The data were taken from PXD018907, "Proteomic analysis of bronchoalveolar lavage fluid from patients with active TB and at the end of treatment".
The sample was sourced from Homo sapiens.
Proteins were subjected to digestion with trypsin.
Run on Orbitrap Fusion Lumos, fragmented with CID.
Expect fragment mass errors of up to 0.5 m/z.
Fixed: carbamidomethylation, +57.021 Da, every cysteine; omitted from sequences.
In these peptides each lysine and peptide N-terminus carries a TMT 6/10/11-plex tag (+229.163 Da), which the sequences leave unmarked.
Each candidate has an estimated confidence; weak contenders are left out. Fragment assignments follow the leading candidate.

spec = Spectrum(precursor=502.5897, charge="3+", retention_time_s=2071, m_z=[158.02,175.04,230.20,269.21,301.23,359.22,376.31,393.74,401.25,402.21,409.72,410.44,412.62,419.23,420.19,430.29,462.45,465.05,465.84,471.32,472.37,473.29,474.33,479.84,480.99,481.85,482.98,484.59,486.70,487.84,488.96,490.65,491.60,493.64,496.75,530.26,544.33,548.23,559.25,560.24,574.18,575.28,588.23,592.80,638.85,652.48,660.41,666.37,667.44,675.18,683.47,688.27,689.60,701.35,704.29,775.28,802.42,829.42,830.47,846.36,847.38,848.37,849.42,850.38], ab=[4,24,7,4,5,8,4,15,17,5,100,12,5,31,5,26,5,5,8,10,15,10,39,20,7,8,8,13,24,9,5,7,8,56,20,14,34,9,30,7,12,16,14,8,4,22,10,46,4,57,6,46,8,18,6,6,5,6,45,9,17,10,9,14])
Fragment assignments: y1-NH3 at 158.02, y1 at 175.04, b1 at 359.22, y6(2+) at 409.72, y3 at 419.23, y3 13C at 420.19, b2 at 430.29, y7(2+) at 474.33, b6(2+) at 479.84, precursor-H2O(3+) at 496.75, b7(2+) at 544.33, y4 at 548.23, b3 at 559.25, b3 13C at 560.24, y9(2+) at 574.18, b8(2+) at 592.80, b9(2+) at 666.37, b4 at 688.27, y5 at 704.29, b5 at 802.42
Peptide: EAEENREPFR
Estimated confidence: 0.99
Alternative assignments: none in contention
PTMs: only the fixed ones | Formula: C61[13C]4H101N18[15N]O22 | Precursor mass error: -0.0 ppm | Bond coverage: 9 of 9 | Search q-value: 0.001 | Species: Homo sapiens | Observed mass: 1504.747 Da